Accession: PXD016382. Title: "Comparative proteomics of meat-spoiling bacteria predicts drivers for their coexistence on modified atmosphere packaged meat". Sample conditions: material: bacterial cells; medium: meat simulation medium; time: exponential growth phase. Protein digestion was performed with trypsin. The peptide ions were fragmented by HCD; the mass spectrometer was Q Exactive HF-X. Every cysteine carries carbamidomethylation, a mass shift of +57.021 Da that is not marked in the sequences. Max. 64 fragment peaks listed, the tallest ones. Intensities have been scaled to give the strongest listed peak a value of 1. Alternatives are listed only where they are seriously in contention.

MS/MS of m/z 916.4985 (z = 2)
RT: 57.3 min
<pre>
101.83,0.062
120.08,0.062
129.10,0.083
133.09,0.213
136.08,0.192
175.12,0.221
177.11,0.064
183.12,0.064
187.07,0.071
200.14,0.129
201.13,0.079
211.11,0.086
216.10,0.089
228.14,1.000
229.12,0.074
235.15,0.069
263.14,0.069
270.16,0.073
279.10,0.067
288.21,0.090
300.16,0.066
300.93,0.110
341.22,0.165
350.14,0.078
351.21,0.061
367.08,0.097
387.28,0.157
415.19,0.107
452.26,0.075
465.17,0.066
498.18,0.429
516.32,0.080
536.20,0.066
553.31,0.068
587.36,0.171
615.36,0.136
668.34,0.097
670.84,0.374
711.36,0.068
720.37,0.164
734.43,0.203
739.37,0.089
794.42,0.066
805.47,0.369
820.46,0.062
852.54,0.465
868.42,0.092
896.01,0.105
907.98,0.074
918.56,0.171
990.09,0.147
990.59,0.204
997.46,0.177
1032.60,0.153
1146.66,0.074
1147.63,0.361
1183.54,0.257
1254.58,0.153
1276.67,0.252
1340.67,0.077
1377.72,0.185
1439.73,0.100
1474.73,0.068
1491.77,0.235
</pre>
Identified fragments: 120.08 is Imm-F; 175.12 is y1; 200.14 is a2; 201.13 is EV-CO internal; 211.11 is b2-NH3; 216.10 is NT internal; 228.14 is b2; 229.12 is EV internal; 288.21 is y2; 300.16 is AEV internal; 341.22 is b3; 387.28 is y3; 516.32 is y4; 587.36 is y5; 668.34 is b6-NH3; 734.43 is y6; 794.42 is y14-NH3^2; 805.47 is y7; 907.98 is p-NH3^2; 918.56 is y8; 1032.60 is y9; 1147.63 is y10; 1276.67 is y11; 1377.72 is y12; 1474.73 is y13-NH3; 1491.77 is y13
Rank 1: ININTEN[Deamidated]NIAFAEVLR (0.98)
Modified residues: deamidation on N7
Elemental formula: C80H130N22O27
Calculated mass: 1830.9476 Da
Error: +19.0 ppm
Explained intensity: 49%
Backbone bonds with an ion: 14 of 15
Protein: 2-deoxy-5-keto-D-gluconic acid 6-phosphate aldolase (fba, A0A1D2K7P8)
Residues: 229-244
Organism: Brochothrix thermosphacta
Precursor neutral mass: 1830.982 Da